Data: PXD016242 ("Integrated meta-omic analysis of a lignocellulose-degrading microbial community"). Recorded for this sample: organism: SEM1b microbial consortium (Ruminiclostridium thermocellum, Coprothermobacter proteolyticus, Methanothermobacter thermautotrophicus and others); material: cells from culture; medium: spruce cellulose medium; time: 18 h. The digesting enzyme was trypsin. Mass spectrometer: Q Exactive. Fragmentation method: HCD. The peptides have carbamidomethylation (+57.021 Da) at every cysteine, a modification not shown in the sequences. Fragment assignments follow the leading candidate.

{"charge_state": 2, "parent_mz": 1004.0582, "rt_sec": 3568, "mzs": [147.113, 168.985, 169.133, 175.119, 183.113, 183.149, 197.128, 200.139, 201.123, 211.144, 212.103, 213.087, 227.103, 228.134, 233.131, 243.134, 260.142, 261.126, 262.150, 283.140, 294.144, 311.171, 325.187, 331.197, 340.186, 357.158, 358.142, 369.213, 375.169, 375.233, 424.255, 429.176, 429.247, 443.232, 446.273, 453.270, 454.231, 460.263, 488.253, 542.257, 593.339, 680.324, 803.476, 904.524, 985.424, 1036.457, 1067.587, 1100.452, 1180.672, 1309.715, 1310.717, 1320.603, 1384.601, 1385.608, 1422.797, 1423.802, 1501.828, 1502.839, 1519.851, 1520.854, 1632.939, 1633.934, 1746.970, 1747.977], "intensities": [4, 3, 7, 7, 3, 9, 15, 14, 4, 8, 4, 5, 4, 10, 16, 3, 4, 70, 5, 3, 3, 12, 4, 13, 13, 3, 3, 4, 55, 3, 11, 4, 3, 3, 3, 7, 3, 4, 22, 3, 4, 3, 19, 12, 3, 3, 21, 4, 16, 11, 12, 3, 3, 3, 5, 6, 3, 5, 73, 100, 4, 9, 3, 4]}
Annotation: y1 175.119, y2 262.150, y3 375.233, y4 446.273, y5 593.339, y7 803.476, y8 904.524, y9 1067.587, y10 1180.672, y11 1309.715, y12 1422.797, y13 1519.851, y14 1632.939, y15 1746.970, b2 261.126, b3 375.169, b4 488.253, y4-NH3 429.247, y13-H2O 1501.828, b2-CH4SO 197.128, b3-CH4SO 311.171, b3-H2O 357.158, b3-NH3 358.142, b4-CH4SO 424.255, a2 233.131, IS-H2O internal 183.113, LP-CO internal 183.149, LN-CO internal 200.139, IS internal 201.123, LP internal 211.144, LN internal 228.134, LE internal 243.134, NLP internal 325.187, PLE internal 340.186, LPLE internal 453.270, y11 iso1 1310.717, y12 iso1 1423.802, y13-H2O iso1 1502.839, y13 iso1 1520.854, y15 iso1 1747.977
Interpretation: M[Oxidation]LNLPLELYTPIFAISR (prob. 0.90)
Mods: oxidation on M1
Theoretical neutral mass: 2006.0911 Da
Mass error: +5.4 ppm
Matched intensity: 86%
Bonds covered: 14 of 16
Species: Acetivibrio thermocellus
Observed mass: 2006.102 Da
Order taken from the database: M1-L2, P11-I12